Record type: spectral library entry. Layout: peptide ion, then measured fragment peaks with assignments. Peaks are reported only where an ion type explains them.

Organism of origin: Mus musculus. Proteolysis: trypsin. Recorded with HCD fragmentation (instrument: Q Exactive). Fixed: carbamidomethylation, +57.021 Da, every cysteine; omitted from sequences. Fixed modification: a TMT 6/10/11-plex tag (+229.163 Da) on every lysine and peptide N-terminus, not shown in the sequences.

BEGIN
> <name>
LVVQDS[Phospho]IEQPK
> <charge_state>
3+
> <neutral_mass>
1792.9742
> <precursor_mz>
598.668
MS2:
(230.1707,877) <intact tag>
(237.1682,120) <y2^2>
(315.2600,115) <a1>
(343.2550,369) <b1>
(376.2766,712) <y1>
(414.3287,90) <a2>
(442.3237,661) <b2>
(473.3297,1000) <y2>
(513.3983,62) <a3>
(541.3925,564) <b3>
(584.3616,143) <y3-NH3>
(669.4511,268) <b4>
(784.4780,100) <b5>
(853.4999,272) <b6-H3PO4>
END
ID confidence: high, 99%

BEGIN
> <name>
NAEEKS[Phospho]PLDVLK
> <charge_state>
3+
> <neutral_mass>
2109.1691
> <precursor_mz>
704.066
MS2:
(230.1708,1000) <intact tag>
(344.2140,150) <b1>
(376.2766,511) <y1>
(415.2507,51) <b2>
(489.3610,193) <y2>
(515.8024,77) <b5^2>
(544.2946,113) <b3>
(550.3126,250) <b6-H3PO4^2>
(588.4297,191) <y3>
(671.4044,253) <parent-H3PO4^3>
(673.3354,80) <b4>
(712.8942,177) <b9-H3PO4^2>
(913.5942,107) <y6>
END
ID confidence: high, 99%

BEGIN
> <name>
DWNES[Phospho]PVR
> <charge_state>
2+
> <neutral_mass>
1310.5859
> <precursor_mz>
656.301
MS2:
(158.0928,226) <y1-NH3>
(169.1338,133) <PV-CO internal>
(175.1193,1000) <y1>
(197.1288,99) <PV internal>
(230.1706,991) <intact tag>
(345.1977,662) <b1>
(354.2141,158) <y3-NH3>
(371.2409,440) <y3>
(440.2618,209) <y4-H3PO4>
(503.2829,120) <a2>
(531.2772,193) <b2>
(607.3129,789) <parent-H3PO4^2>
(645.3210,366) <b3>
(683.3493,95) <y6-H3PO4>
(746.3669,115) <a4>
(774.3631,167) <b4>
(843.3839,270) <b5-H3PO4>
(869.4276,507) <y7-H3PO4>
END
ID confidence: high, 99%

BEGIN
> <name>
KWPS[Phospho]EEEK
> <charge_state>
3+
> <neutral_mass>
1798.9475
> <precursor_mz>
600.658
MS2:
(230.1706,1000) <intact tag>
(294.2181,154) <b1^2>
(376.2763,424) <y1>
(387.2580,96) <b2^2>
(505.3202,91) <y2>
(567.9983,114) <parent-H3PO4^3>
(587.4272,140) <b1>
(929.4785,155) <y6-H3PO4>
END
ID confidence: fairly high, 95%

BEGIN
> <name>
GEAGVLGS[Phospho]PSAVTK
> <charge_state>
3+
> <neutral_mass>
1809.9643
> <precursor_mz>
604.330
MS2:
(167.0819,398) <PS-H2O internal>
(185.0925,78) <PS internal>
(230.1707,919) <intact tag>
(376.2765,574) <y1>
(388.2402,81) <a2>
(416.2356,158) <b2>
(477.3246,834) <y2>
(487.2736,167) <b3>
(544.2943,860) <b4>
(576.3934,339) <y3>
(615.3672,501) <a5>
(643.3623,1000) <b5>
(647.4296,228) <y4>
(728.4515,68) <a6>
(734.4619,198) <y5>
(756.4468,443) <b6>
(882.4909,109) <b8-H3PO4>
END
ID confidence: high, 99%

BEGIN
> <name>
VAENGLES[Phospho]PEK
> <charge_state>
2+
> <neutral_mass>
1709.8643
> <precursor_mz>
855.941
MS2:
(230.1707,1000) <intact tag>
(301.2444,228) <a1>
(329.2394,272) <b1>
(376.2766,414) <y1>
(400.2765,166) <b2>
(501.3242,56) <a3>
(529.3194,146) <b3>
(602.3726,278) <y3>
(615.3688,30) <a4>
(643.3616,101) <b4>
(671.3937,65) <y4-H3PO4>
(700.3842,145) <b5>
(785.4752,64) <a6>
(800.4367,92) <y5-H3PO4>
(806.9520,225) <parent-H3PO4^2>
(813.4692,105) <b6>
(914.5148,36) <a7>
(942.5110,60) <b7>
(970.5433,42) <y7-H3PO4>
(1011.5340,76) <b8-H3PO4>
(1084.5875,50) <y8-H3PO4>
(1284.6696,40) <y10-H3PO4>
END
ID confidence: high, 99%